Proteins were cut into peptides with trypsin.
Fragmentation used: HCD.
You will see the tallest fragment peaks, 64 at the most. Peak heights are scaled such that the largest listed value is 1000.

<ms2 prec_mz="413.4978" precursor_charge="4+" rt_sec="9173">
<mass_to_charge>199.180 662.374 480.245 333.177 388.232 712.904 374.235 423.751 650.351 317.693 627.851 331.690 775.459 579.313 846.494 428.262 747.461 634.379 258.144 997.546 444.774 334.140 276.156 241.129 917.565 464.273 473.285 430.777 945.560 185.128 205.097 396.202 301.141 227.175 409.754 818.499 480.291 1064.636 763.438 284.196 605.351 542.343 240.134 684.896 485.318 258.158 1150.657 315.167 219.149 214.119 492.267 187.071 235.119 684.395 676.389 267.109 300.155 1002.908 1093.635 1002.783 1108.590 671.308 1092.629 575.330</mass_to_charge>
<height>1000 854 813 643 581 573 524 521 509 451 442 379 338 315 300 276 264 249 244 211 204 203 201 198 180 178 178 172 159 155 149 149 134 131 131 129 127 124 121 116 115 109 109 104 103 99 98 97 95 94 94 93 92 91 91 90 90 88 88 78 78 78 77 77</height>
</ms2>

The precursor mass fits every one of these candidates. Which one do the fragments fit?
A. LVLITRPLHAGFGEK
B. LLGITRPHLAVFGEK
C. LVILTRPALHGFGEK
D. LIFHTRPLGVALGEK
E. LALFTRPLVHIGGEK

Answer: B
Totals of matched b and y ions: 3 for A, 13 for B, 3 for C, 4 for D and 4 for E.

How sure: 0.99
Fragment annotation:
mz,ion
199.180,a2
227.175,b2
258.144,y2-H2O
276.156,y2
284.196,b3
315.167,y3-H2O
333.177,y3
334.140,int FGE
428.262,int GITR
444.774,b8^2+
480.245,y4
492.267,int TRPH
579.313,y5
627.851,y11^2+
650.351,y6
684.395,y12^2+
684.896,y12^2+ isotope
712.904,y13^2+
763.438,y7
997.546,y9